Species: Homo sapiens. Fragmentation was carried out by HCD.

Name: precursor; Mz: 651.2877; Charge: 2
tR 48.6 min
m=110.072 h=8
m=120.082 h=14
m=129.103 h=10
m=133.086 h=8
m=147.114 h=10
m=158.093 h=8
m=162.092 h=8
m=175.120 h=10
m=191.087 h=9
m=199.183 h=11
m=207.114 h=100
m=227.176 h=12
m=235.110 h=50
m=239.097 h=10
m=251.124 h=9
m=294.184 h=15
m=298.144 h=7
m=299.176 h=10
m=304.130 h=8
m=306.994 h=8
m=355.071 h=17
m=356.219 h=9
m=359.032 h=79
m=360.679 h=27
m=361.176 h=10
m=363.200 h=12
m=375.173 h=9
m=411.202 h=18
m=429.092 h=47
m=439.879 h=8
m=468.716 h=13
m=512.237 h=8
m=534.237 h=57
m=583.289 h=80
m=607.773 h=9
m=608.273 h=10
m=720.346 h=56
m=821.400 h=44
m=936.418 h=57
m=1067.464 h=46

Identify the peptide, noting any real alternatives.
{"SFMDTHGYSTR": 0.99}

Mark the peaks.
m/z 175.120: y1
m/z 363.200: y3
m/z 583.289: y5
m/z 720.346: y6
m/z 360.679: y6 2+
m/z 821.400: y7
m/z 411.202: y7 2+
m/z 936.418: y8
m/z 468.716: y8 2+
m/z 1067.464: y9
m/z 534.237: y9 2+
m/z 607.773: y10 2+
m/z 235.110: b2
m/z 158.093: y1-NH3
m/z 207.114: a2
m/z 110.072: imm. H
m/z 120.082: imm. F
m/z 608.273: y10 2+ iso1

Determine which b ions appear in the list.
b2.

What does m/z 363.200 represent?
At m/z 363.200: y3, corresponding to the last 3 residues (STR), charge 1+.

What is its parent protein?
Receptor-type tyrosine-protein phosphatase U (PTPRU, Q92729), residues 825 to 835.

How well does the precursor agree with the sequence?
Taking 651.2826 as the calculated m/z, the error equals +7.8 ppm.